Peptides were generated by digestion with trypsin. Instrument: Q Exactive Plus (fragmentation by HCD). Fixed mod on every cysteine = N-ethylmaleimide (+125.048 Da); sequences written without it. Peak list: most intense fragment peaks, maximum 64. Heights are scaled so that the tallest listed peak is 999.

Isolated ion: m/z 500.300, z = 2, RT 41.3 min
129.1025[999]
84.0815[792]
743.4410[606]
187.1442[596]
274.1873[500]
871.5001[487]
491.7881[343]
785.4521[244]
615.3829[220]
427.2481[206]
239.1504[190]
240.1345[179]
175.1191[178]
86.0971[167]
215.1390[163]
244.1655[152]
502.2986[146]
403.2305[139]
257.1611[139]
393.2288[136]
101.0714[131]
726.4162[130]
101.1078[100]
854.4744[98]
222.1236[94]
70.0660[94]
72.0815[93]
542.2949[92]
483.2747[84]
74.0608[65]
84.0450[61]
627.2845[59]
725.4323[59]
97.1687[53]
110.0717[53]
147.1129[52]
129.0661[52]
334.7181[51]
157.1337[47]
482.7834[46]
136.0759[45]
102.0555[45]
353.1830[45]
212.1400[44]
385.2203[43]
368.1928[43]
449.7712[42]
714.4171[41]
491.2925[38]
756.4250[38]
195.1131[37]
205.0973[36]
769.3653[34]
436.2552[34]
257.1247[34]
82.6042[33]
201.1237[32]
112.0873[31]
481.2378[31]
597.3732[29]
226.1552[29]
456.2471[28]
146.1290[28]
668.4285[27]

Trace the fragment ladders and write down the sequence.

With a charge of 2+, the precursor at m/z 500.300 amounts to 998.585 Da as a neutral molecule.

y series, reading in from the C-terminus, initial value water plus a proton (19.018):
y1 175.1191: +156.1013 = R
y2 274.1873: +99.0682 = V
y3 403.2305: +129.0432 = E
y4 502.2986: +99.0681 = V
y5 615.3829: +113.0843 = L/I
y6 743.4410: +128.0581 = Q
y7 871.5001: +128.0591 = Q
Last y ion to whole peptide (MH+): 128.09 = K

Start at 1.007 (a proton) and follow the b series from the N-terminus:
b2 257.1611: +256.1538 = a gap that fits K + Q (order open)
b3 385.2203: +128.0592 = Q
b5 597.3732: +212.1529 = a gap that fits L/I + V (order open)
b6 726.4162: +129.0430 = E
From the final b ion to the whole peptide (MH+ minus water): 255.17 = a gap that fits R + V (order open)

Assigned peptide KQQLVEVR, theoretical mass 998.587 Da. Caveat: nothing in these steps tells L from I.

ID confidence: 99%
Fragment ions: immonium K-NH3 = 84.0815; y6 = 743.4410; y2 = 274.1873; y7 = 871.5001; parent-NH3++ = 491.7881; y5 = 615.3829; y7-H2O++ = 427.2481; b2-H2O = 239.1504; b2-NH3 = 240.1345; y1 = 175.1191; immonium L/I = 86.0971; y4 = 502.2986; y3 = 403.2305; b2 = 257.1611; immonium Q = 101.0714; b6 = 726.4162; a1 = 101.1078; y7-NH3 = 854.4744; immonium V = 72.0815; immonium E-H2O = 84.0450; y6-H2O = 725.4323; immonium E = 102.0555; b3 = 385.2203; b3-NH3 = 368.1928; parent-H2O++ = 491.2925; y7++ = 436.2552; QQ internal = 257.1247; immonium R-NH3 = 112.0873; b5 = 597.3732